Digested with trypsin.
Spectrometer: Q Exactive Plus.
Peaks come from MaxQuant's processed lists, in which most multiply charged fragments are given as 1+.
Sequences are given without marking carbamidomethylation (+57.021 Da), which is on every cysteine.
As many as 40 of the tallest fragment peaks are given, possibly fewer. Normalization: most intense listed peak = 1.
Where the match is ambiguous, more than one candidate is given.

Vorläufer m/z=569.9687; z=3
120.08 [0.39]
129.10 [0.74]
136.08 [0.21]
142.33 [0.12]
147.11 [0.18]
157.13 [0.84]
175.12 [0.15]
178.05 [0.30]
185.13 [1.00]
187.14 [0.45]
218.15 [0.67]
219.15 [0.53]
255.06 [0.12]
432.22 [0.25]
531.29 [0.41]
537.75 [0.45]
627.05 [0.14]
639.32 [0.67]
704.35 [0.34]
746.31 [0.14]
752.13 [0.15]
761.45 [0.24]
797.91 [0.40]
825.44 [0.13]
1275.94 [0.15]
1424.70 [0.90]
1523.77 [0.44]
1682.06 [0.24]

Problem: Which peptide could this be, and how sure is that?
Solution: IAVFSENADTAKKDAK - 0.99

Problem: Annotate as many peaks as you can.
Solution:
- imm F, 120.08
- y1-H2O, 129.10
- y1, 147.11
- a2, 157.13
- b2, 185.13
- y2, 218.15
- y10++, 531.29
- y12++, 639.32
- y13-NH3++, 704.35
- y7, 761.45
- y15++, 797.91
- y13, 1424.70
- y14, 1523.77

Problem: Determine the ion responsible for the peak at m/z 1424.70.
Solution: mz=1424.70; ion=y13; description=the last 13 residues (FSENADTAKKDAK), charge 1+

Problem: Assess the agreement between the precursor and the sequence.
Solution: Calculated m/z: 569.9686; error: +0.2 ppm.